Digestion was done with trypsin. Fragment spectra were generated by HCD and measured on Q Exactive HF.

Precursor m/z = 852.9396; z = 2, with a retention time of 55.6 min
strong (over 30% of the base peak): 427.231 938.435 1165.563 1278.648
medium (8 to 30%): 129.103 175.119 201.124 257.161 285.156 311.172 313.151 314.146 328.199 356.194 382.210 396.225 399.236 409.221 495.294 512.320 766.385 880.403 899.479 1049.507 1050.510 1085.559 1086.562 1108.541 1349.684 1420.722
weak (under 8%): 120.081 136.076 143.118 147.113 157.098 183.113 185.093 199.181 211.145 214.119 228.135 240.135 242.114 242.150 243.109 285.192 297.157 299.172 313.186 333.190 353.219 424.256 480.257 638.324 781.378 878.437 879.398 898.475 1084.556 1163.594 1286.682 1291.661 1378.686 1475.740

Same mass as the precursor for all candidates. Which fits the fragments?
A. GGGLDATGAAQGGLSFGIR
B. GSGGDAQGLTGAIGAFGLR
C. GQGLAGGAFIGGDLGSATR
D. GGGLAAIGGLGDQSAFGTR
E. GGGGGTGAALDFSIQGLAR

Candidate D, GGGLAAIGGLGDQSAFGTR.

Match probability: 0.99
Fragment annotation: {"1165.563": "y(12)", "1278.648": "y(13)", "427.231": "b(6)", "938.435": "y(9)", "399.236": "a(6)", "766.385": "y(7)", "1108.541": "y(11)", "1349.684": "y(14)", "328.199": "a(5)", "356.194": "b(5)", "175.119": "y(1)", "257.161": "a(4)", "285.156": "b(4)", "1420.722": "y(15)", "409.221": "b(6)-H2O", "120.081": "immonium F", "333.190": "y(3)", "228.135": "internal GGL", "480.257": "y(4)", "242.150": "internal GLA", "638.324": "y(6)", "313.186": "internal GLAA", "299.172": "internal GGLA"}